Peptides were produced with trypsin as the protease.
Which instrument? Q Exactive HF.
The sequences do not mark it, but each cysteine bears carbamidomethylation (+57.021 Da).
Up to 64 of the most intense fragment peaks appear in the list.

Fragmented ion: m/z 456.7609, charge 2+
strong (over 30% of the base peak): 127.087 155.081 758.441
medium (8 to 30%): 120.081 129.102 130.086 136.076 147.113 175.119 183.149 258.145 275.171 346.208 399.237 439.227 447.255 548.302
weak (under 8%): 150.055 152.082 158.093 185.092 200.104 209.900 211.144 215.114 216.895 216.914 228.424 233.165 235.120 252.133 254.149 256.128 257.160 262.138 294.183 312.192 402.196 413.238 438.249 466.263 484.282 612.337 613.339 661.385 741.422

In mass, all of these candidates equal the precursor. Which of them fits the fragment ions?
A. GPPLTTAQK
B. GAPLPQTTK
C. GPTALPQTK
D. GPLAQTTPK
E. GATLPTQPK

Result: A, GPPLTTAQK. b and y ions with a match: 10 for A, 1 for B, 4 for C, 3 for D and 1 for E.

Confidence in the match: near certain, 99%
Assigned peaks:
m/z 127.087: a_2
m/z 129.102: y_1-H2O
m/z 130.086: y_1-NH3
m/z 147.113: y_1
m/z 155.081: b_2
m/z 183.149: PL-CO internal
m/z 200.104: AQ internal
m/z 211.144: PL internal
m/z 252.133: b_3
m/z 257.160: y_2-H2O
m/z 258.145: y_2-NH3
m/z 275.171: y_2
m/z 294.183: PLT-H2O internal
m/z 312.192: PLT internal
m/z 346.208: y_3
m/z 402.196: TTAQ internal
m/z 413.238: PLTT internal
m/z 447.255: y_4
m/z 466.263: b_5
m/z 548.302: y_5
m/z 612.337: PLTTAQ internal
m/z 661.385: y_6
m/z 758.441: y_7